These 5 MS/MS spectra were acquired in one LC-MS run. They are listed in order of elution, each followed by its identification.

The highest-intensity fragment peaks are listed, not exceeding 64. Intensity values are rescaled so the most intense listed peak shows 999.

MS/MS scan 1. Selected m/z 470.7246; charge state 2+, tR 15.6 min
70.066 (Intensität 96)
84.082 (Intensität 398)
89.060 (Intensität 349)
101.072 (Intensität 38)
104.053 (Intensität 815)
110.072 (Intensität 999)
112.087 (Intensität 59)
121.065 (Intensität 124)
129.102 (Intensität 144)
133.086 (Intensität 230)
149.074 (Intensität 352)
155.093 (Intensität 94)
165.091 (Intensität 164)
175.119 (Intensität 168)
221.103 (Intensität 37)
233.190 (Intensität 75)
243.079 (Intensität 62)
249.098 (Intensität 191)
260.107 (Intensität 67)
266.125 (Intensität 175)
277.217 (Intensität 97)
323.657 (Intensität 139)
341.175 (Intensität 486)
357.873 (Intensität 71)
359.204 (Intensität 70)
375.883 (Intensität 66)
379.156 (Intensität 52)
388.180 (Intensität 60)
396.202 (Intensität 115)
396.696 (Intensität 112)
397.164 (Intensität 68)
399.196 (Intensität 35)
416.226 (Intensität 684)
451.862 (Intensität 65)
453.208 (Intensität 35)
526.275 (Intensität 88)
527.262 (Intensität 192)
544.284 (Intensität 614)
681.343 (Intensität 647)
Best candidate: MQHQGPSR
How sure: very strong, 99%
Runners-up: nothing close
Order not shown by the fragments: M1-Q2, P6-S7
Marked peaks:
70.066 (Intensität 96) "imm P"
84.082 (Intensität 398) "unknown"
89.060 (Intensität 349) "unknown"
101.072 (Intensität 38) "imm Q"
104.053 (Intensität 815) "imm M"
110.072 (Intensität 999) "imm H"
112.087 (Intensität 59) "imm R-NH3"
121.065 (Intensität 124) "unknown"
129.102 (Intensität 144) "unknown"
133.086 (Intensität 230) "unknown"
149.074 (Intensität 352) "unknown"
155.093 (Intensität 94) "unknown"
165.091 (Intensität 164) "unknown"
175.119 (Intensität 168) "y1"
221.103 (Intensität 37) "unknown"
233.190 (Intensität 75) "unknown"
243.079 (Intensität 62) "b2-NH3"
249.098 (Intensität 191) "unknown"
260.107 (Intensität 67) "b2"
266.125 (Intensität 175) "QH internal"
277.217 (Intensität 97) "unknown"
323.657 (Intensität 139) "unknown"
341.175 (Intensität 486) "y6++"
357.873 (Intensität 71) "unknown"
359.204 (Intensität 70) "y3"
375.883 (Intensität 66) "unknown"
379.156 (Intensität 52) "b3-H2O"
388.180 (Intensität 60) "unknown"
396.202 (Intensität 115) "y7-H2O++"
396.696 (Intensität 112) "y7-NH3++"
397.164 (Intensität 68) "b3"
399.196 (Intensität 35) "y4-NH3"
416.226 (Intensität 684) "y4"
451.862 (Intensität 65) "unknown"
453.208 (Intensität 35) "unknown"
526.275 (Intensität 88) "y5-H2O"
527.262 (Intensität 192) "y5-NH3"
544.284 (Intensität 614) "y5"
681.343 (Intensität 647) "y6"

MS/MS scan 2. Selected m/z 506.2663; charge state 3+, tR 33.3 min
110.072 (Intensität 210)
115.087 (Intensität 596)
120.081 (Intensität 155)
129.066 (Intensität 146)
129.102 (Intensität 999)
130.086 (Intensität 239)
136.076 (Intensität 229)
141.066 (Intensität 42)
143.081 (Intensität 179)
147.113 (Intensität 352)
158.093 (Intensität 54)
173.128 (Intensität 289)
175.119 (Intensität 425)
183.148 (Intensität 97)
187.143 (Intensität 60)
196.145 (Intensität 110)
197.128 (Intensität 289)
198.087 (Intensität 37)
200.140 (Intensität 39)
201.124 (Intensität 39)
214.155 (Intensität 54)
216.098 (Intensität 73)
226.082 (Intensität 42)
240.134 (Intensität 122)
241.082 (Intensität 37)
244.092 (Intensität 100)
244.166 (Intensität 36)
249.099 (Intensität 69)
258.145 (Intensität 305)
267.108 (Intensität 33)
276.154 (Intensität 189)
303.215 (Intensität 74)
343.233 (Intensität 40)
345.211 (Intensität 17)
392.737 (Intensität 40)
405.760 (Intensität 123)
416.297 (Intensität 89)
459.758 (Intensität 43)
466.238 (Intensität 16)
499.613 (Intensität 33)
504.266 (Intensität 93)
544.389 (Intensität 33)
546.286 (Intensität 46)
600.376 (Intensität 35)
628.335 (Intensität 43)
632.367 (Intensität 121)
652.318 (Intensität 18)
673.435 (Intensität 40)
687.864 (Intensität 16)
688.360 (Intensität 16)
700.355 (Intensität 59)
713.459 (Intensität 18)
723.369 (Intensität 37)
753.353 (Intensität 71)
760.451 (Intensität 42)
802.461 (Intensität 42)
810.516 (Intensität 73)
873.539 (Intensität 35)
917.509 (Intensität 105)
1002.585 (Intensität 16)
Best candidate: AANEEELKKLDEK
How sure: very strong, 99%
Runners-up: nothing close
Order not shown by the fragments: N3-E5, L10-D11
Marked peaks:
110.072 (Intensität 210) "unknown"
115.087 (Intensität 596) "a2"
120.081 (Intensität 155) "unknown"
129.066 (Intensität 146) "unknown"
129.102 (Intensität 999) "y1-H2O"
130.086 (Intensität 239) "y1-NH3"
136.076 (Intensität 229) "unknown"
141.066 (Intensität 42) "unknown"
143.081 (Intensität 179) "b2"
147.113 (Intensität 352) "y1"
158.093 (Intensität 54) "unknown"
173.128 (Intensität 289) "unknown"
175.119 (Intensität 425) "unknown"
183.148 (Intensität 97) "unknown"
187.143 (Intensität 60) "unknown"
196.145 (Intensität 110) "unknown"
197.128 (Intensität 289) "unknown"
198.087 (Intensität 37) "unknown"
200.140 (Intensität 39) "unknown"
201.124 (Intensität 39) "unknown"
214.155 (Intensität 54) "unknown"
216.098 (Intensität 73) "unknown"
226.082 (Intensität 42) "unknown"
240.134 (Intensität 122) "unknown"
241.082 (Intensität 37) "unknown"
244.092 (Intensität 100) "unknown"
244.166 (Intensität 36) "unknown"
249.099 (Intensität 69) "unknown"
258.145 (Intensität 305) "y2-H2O"
267.108 (Intensität 33) "unknown"
276.154 (Intensität 189) "y2"
303.215 (Intensität 74) "unknown"
343.233 (Intensität 40) "unknown"
345.211 (Intensität 17) "unknown"
392.737 (Intensität 40) "unknown"
405.760 (Intensität 123) "unknown"
416.297 (Intensität 89) "unknown"
459.758 (Intensität 43) "unknown"
466.238 (Intensität 16) "unknown"
499.613 (Intensität 33) "unknown"
504.266 (Intensität 93) "y4"
544.389 (Intensität 33) "unknown"
546.286 (Intensität 46) "unknown"
600.376 (Intensität 35) "unknown"
628.335 (Intensität 43) "unknown"
632.367 (Intensität 121) "y5"
652.318 (Intensität 18) "unknown"
673.435 (Intensität 40) "unknown"
687.864 (Intensität 16) "y11++"
688.360 (Intensität 16) "y11++ isotope"
700.355 (Intensität 59) "unknown"
713.459 (Intensität 18) "unknown"
723.369 (Intensität 37) "y12++"
753.353 (Intensität 71) "unknown"
760.451 (Intensität 42) "y6"
802.461 (Intensität 42) "unknown"
810.516 (Intensität 73) "unknown"
873.539 (Intensität 35) "y7"
917.509 (Intensität 105) "unknown"
1002.585 (Intensität 16) "y8"

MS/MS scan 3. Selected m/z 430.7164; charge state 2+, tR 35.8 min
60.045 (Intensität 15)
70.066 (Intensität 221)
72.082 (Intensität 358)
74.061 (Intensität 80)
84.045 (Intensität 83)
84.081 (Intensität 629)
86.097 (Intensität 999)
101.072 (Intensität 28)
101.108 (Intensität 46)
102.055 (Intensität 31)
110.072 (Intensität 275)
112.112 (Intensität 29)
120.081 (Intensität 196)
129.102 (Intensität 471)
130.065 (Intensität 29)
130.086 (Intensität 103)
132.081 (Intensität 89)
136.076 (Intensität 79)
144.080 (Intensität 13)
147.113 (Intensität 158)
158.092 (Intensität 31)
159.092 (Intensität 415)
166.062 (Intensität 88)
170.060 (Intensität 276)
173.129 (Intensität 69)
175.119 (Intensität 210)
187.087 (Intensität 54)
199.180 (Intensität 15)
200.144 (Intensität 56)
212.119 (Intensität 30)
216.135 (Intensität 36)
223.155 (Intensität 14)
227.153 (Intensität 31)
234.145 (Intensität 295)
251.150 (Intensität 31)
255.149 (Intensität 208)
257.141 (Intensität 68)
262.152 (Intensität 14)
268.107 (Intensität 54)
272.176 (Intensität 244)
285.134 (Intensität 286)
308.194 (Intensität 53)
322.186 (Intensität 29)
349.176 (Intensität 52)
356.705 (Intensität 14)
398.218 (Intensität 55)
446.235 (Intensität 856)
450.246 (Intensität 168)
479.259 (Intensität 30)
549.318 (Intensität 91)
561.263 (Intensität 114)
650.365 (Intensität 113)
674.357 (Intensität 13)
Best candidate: WIDPSSR
How sure: strong, 95%
Runners-up: nothing close
Order not shown by the fragments: P4-S5
Marked peaks:
60.045 (Intensität 15) "imm S"
70.066 (Intensität 221) "imm P"
72.082 (Intensität 358) "unknown"
74.061 (Intensität 80) "unknown"
84.045 (Intensität 83) "unknown"
84.081 (Intensität 629) "unknown"
86.097 (Intensität 999) "imm L/I"
101.072 (Intensität 28) "unknown"
101.108 (Intensität 46) "unknown"
102.055 (Intensität 31) "unknown"
110.072 (Intensität 275) "unknown"
112.112 (Intensität 29) "unknown"
120.081 (Intensität 196) "unknown"
129.102 (Intensität 471) "unknown"
130.065 (Intensität 29) "unknown"
130.086 (Intensität 103) "unknown"
132.081 (Intensität 89) "unknown"
136.076 (Intensität 79) "unknown"
144.080 (Intensität 13) "unknown"
147.113 (Intensität 158) "unknown"
158.092 (Intensität 31) "y1-NH3"
159.092 (Intensität 415) "imm W"
166.062 (Intensität 88) "unknown"
170.060 (Intensität 276) "unknown"
173.129 (Intensität 69) "unknown"
175.119 (Intensität 210) "y1"
187.087 (Intensität 54) "unknown"
199.180 (Intensität 15) "unknown"
200.144 (Intensität 56) "unknown"
212.119 (Intensität 30) "unknown"
216.135 (Intensität 36) "unknown"
223.155 (Intensität 14) "unknown"
227.153 (Intensität 31) "unknown"
234.145 (Intensität 295) "unknown"
251.150 (Intensität 31) "unknown"
255.149 (Intensität 208) "unknown"
257.141 (Intensität 68) "unknown"
262.152 (Intensität 14) "y2"
268.107 (Intensität 54) "unknown"
272.176 (Intensität 244) "a2"
285.134 (Intensität 286) "unknown"
308.194 (Intensität 53) "unknown"
322.186 (Intensität 29) "unknown"
349.176 (Intensität 52) "unknown"
356.705 (Intensität 14) "unknown"
398.218 (Intensität 55) "unknown"
446.235 (Intensität 856) "y4"
450.246 (Intensität 168) "unknown"
479.259 (Intensität 30) "unknown"
549.318 (Intensität 91) "unknown"
561.263 (Intensität 114) "y5"
650.365 (Intensität 113) "unknown"
674.357 (Intensität 13) "y6"

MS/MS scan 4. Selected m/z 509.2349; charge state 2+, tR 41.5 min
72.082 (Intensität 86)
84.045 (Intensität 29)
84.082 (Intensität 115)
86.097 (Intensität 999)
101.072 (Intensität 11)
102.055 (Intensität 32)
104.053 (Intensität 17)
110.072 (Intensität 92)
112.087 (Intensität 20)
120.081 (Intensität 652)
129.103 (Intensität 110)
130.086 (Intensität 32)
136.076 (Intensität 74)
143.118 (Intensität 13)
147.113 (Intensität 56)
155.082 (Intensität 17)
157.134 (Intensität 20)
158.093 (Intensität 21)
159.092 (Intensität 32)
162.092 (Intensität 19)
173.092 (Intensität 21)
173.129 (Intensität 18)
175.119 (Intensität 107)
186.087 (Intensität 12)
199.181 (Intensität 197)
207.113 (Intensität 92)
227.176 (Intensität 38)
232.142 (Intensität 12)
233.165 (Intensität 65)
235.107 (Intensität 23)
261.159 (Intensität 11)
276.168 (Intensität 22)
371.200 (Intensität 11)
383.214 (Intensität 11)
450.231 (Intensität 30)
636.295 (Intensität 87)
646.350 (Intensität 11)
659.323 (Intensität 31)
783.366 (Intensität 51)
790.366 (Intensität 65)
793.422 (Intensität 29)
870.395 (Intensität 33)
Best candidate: FSFGESTSR
How sure: very strong, 99%
Runners-up: nothing close
Order not shown by the fragments: G4-E5, S6-S8
Marked peaks:
72.082 (Intensität 86) "unknown"
84.045 (Intensität 29) "imm E-H2O"
84.082 (Intensität 115) "unknown"
86.097 (Intensität 999) "unknown"
101.072 (Intensität 11) "unknown"
102.055 (Intensität 32) "imm E"
104.053 (Intensität 17) "unknown"
110.072 (Intensität 92) "unknown"
112.087 (Intensität 20) "imm R-NH3"
120.081 (Intensität 652) "imm F"
129.103 (Intensität 110) "unknown"
130.086 (Intensität 32) "unknown"
136.076 (Intensität 74) "unknown"
143.118 (Intensität 13) "unknown"
147.113 (Intensität 56) "unknown"
155.082 (Intensität 17) "unknown"
157.134 (Intensität 20) "unknown"
158.093 (Intensität 21) "y1-NH3"
159.092 (Intensität 32) "unknown"
162.092 (Intensität 19) "unknown"
173.092 (Intensität 21) "unknown"
173.129 (Intensität 18) "unknown"
175.119 (Intensität 107) "y1"
186.087 (Intensität 12) "unknown"
199.181 (Intensität 197) "unknown"
207.113 (Intensität 92) "a2"
227.176 (Intensität 38) "unknown"
232.142 (Intensität 12) "unknown"
233.165 (Intensität 65) "unknown"
235.107 (Intensität 23) "b2"
261.159 (Intensität 11) "unknown"
276.168 (Intensität 22) "unknown"
371.200 (Intensität 11) "unknown"
383.214 (Intensität 11) "unknown"
450.231 (Intensität 30) "y4"
636.295 (Intensität 87) "y6"
646.350 (Intensität 11) "unknown"
659.323 (Intensität 31) "unknown"
783.366 (Intensität 51) "y7"
790.366 (Intensität 65) "unknown"
793.422 (Intensität 29) "unknown"
870.395 (Intensität 33) "y8"

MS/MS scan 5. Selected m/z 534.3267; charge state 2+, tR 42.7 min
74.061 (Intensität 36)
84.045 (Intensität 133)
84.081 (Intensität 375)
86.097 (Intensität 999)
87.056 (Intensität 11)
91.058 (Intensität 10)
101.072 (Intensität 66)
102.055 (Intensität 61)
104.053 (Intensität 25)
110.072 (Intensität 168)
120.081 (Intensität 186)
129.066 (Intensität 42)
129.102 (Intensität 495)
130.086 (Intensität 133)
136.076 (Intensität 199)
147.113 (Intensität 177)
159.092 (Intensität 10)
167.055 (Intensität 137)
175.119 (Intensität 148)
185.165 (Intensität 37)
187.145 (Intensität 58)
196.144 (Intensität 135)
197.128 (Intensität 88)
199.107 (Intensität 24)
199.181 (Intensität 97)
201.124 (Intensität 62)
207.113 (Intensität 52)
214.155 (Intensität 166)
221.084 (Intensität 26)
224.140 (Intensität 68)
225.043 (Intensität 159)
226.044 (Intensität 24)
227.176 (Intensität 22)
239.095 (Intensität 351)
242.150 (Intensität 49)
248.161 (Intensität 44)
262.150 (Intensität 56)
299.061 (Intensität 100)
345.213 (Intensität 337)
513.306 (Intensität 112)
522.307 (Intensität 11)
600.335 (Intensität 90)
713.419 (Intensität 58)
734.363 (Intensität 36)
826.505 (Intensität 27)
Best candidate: QIILSPAPTK
How sure: very strong, 99%
Runners-up: nothing close
Order not shown by the fragments: Q1-I2, P6-A7
Marked peaks:
74.061 (Intensität 36) "imm T"
84.045 (Intensität 133) "imm Q-NH3"
84.081 (Intensität 375) "imm K-NH3"
86.097 (Intensität 999) "imm L/I"
87.056 (Intensität 11) "unknown"
91.058 (Intensität 10) "unknown"
101.072 (Intensität 66) "a1"
102.055 (Intensität 61) "unknown"
104.053 (Intensität 25) "unknown"
110.072 (Intensität 168) "unknown"
120.081 (Intensität 186) "unknown"
129.066 (Intensität 42) "unknown"
129.102 (Intensität 495) "y1-H2O"
130.086 (Intensität 133) "y1-NH3"
136.076 (Intensität 199) "unknown"
147.113 (Intensität 177) "y1"
159.092 (Intensität 10) "unknown"
167.055 (Intensität 137) "unknown"
175.119 (Intensität 148) "unknown"
185.165 (Intensität 37) "unknown"
187.145 (Intensität 58) "unknown"
196.144 (Intensität 135) "unknown"
197.128 (Intensität 88) "unknown"
199.107 (Intensität 24) "PT internal"
199.181 (Intensität 97) "II-CO internal"
201.124 (Intensität 62) "LS internal"
207.113 (Intensität 52) "unknown"
214.155 (Intensität 166) "a2"
221.084 (Intensität 26) "unknown"
224.140 (Intensität 68) "b2-H2O"
225.043 (Intensität 159) "unknown"
226.044 (Intensität 24) "unknown"
227.176 (Intensität 22) "II internal"
239.095 (Intensität 351) "unknown"
242.150 (Intensität 49) "b2"
248.161 (Intensität 44) "y2"
262.150 (Intensität 56) "unknown"
299.061 (Intensität 100) "unknown"
345.213 (Intensität 337) "y3"
513.306 (Intensität 112) "y5"
522.307 (Intensität 11) "unknown"
600.335 (Intensität 90) "y6"
713.419 (Intensität 58) "y7"
734.363 (Intensität 36) "unknown"
826.505 (Intensität 27) "y8"

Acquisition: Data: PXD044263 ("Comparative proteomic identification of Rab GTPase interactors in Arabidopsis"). The sample analysed here came from Arabidopsis thaliana. Experimental condition: strain: Col-0; material: roots; treatment: naphthyl acetic acid; dose: 5 µM; time: 3 days after treatment (17 days growth); medium: 0.3x Murashige and Skoog, 1% sucrose, liquid; extract: anti-GFP co-immunoprecipitation of crosslinked microsomes. Protease: trypsin. Run on Q Exactive.